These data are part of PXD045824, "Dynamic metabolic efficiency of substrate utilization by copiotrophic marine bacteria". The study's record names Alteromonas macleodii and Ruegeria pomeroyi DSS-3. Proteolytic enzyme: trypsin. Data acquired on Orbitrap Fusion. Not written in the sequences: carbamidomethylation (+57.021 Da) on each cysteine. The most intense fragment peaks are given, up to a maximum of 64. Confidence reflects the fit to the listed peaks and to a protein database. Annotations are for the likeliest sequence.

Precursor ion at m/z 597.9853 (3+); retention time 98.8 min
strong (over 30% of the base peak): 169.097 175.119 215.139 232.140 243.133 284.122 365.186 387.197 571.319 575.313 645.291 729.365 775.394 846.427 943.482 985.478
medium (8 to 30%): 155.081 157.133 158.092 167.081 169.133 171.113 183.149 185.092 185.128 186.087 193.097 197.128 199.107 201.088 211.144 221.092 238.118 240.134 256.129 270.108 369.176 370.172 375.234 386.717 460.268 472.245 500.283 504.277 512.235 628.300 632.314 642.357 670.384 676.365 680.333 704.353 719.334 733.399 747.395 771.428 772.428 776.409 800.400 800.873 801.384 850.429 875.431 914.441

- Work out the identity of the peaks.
  y1 = 175.119, y3 = 460.268, y5 = 632.314, y6 = 729.365, y6^2 = 365.186, y7 = 800.400, y8 = 914.441, y9 = 985.478, b2 = 243.133, y1-NH3 = 158.092, b7-H2O = 676.365, a2 = 215.139, PSA-H2O internal = 238.118, PSA internal = 256.129, PGD internal = 270.108, PGDV internal = 369.176

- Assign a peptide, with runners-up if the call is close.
  EIVPSAPIANAPGDVWR
Estimated confidence: 0.99
Not ruled out: none close